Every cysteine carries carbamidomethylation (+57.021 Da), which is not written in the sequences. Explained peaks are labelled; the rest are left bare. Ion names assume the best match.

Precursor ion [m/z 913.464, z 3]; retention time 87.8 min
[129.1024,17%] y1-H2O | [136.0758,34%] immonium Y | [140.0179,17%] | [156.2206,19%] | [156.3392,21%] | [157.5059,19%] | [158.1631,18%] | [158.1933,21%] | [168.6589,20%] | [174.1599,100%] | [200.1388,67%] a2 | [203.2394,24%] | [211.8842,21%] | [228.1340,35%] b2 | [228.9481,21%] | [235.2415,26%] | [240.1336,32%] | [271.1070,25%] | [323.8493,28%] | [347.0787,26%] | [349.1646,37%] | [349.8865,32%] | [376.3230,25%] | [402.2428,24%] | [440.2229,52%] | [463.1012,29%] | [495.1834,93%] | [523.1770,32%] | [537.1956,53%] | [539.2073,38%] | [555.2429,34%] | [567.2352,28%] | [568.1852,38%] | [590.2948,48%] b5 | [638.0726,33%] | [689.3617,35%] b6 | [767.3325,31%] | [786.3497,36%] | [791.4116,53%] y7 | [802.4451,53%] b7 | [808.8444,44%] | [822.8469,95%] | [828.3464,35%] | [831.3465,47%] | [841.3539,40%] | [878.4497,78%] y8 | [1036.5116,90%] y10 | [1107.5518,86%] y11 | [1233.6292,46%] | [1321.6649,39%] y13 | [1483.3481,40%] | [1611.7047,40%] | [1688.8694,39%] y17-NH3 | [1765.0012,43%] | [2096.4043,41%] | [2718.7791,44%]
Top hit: NIYAQVIDDVEGVTLASASTLDSEVK picked at isotope +1
Estimated confidence: probable
Calculated monoisotopic mass: 2736.3705 Da | Share of listed intensity explained: 30% | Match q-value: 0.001 | Stretches of unproven order: N1-I2, Y3-Q5, D8-V13, T14-L15, S17-A18, T20-K26

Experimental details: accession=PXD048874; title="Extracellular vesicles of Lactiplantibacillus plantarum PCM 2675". Sample details: organism: Lactiplantibacillus plantarum; strain: PCM 2675; material: extracellular vesicles; medium: MRS agar. Protein cleavage by trypsin. Which instrument? Q Exactive HF.